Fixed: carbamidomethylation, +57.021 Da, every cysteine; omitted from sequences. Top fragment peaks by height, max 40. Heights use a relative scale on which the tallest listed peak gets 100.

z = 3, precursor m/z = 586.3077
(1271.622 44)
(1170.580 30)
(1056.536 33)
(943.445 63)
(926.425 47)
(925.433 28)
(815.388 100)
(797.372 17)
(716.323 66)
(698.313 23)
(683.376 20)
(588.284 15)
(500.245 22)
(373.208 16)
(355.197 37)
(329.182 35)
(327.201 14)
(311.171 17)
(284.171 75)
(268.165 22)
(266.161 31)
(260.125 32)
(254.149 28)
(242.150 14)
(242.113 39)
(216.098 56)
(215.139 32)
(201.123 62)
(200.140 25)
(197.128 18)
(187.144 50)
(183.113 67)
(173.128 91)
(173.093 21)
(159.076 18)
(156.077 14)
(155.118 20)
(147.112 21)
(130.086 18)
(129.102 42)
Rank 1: LSATITNIQVESSEHK (99%)
Modified residues: none
Calculated mass: 1755.9003 Da
Protein match: SUEL-type lectin domain-containing protein (DPMN_096339, A0A9D4L9P8)
Location: 112-127
Neutral mass: 1755.901 Da
Stretches of unproven order: L1-S2, A3-T4, E11-S12, S13-E14
Ion assignments: 129.102 is y1-H2O+, 130.086 is y1-NH3+, 147.112 is y1+, 159.076 is int(SA), 173.093 is int(AT), 173.128 is a2+, 183.113 is b2-H2O+, 187.144 is int(TI-CO), 197.128 is int(TI-H2O), 201.123 is b2+, 215.139 is int(TI), 216.098 is int(TN), 242.113 is y4-NH3++, 242.150 is int(IQ), 254.149 is b3-H2O+, 260.125 is int(SAT), 266.161 is y2-H2O+, 284.171 is y2+, 311.171 is int(ITN-H2O), 329.182 is int(ITN), 355.197 is b4-H2O+, 373.208 is b4+, 500.245 is y4+, 683.376 is b7-H2O+, 698.313 is y6-H2O+, 716.323 is y6+, 797.372 is y7-H2O+, 815.388 is y7+, 925.433 is y8-H2O+, 926.425 is y8-NH3+, 943.445 is y8+, 1056.536 is y9+, 1170.580 is y10+, 1271.622 is y11+

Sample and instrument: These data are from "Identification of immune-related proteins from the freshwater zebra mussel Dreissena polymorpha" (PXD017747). In terms of species, the sample is from Dreissena polymorpha. Proteins were cut into peptides with trypsin. Run on Q Exactive HF.